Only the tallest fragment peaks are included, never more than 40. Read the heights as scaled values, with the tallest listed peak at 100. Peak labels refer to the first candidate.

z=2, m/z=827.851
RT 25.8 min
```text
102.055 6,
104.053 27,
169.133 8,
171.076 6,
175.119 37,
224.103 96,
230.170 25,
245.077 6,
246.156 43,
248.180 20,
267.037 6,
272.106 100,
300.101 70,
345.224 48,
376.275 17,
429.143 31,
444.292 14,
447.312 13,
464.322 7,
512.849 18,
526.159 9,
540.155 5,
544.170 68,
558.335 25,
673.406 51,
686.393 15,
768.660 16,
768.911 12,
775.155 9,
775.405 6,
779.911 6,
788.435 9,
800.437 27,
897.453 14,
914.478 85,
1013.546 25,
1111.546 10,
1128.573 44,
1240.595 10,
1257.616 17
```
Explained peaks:
m/z 914.48: y(8)+
m/z 300.10: b(3)-H3PO4+
m/z 544.17: b(5)-H3PO4+
m/z 345.22: y(3)+
m/z 1128.57: y(10)+
m/z 246.16: y(2)+
m/z 175.12: y(1)+
m/z 429.14: b(4)-H3PO4+
m/z 104.05: imm(M)
m/z 800.44: y(7)+
m/z 558.34: y(5)+
m/z 1013.55: y(9)+
m/z 1257.62: y(11)+
m/z 686.39: y(6)+
m/z 897.45: y(8)-NH3+
m/z 444.29: y(4)+
m/z 1111.55: y(10)-NH3+
m/z 1240.60: y(11)-NH3+
m/z 267.04: b(2)+
m/z 102.06: imm(E)
m/z 245.08: int(ED)
Ranking:
* (ac)-GS(ph)MEDVNNQNVVAR | 99%
Chemical formula: C62H104N21O28PS; Calculated monoisotopic mass: 1653.6818 Da; Intensity explained: 59%; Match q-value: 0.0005; Protein match: Perilipin (plin2, F1QWT0); Location: 18-31; Species: Danio rerio; Observed mass: 1653.687 Da; Order not shown by the fragments: G1-S2

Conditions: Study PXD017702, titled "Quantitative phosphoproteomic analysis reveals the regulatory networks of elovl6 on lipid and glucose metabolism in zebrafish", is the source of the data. The sample was obtained from Danio rerio. Experimental condition: material: liver; extract: IMAC phosphopeptide enrichment; tmt mix: wild type and elovl6 knockout livers. The digestion used trypsin. These are HCD spectra acquired on Q Exactive Plus.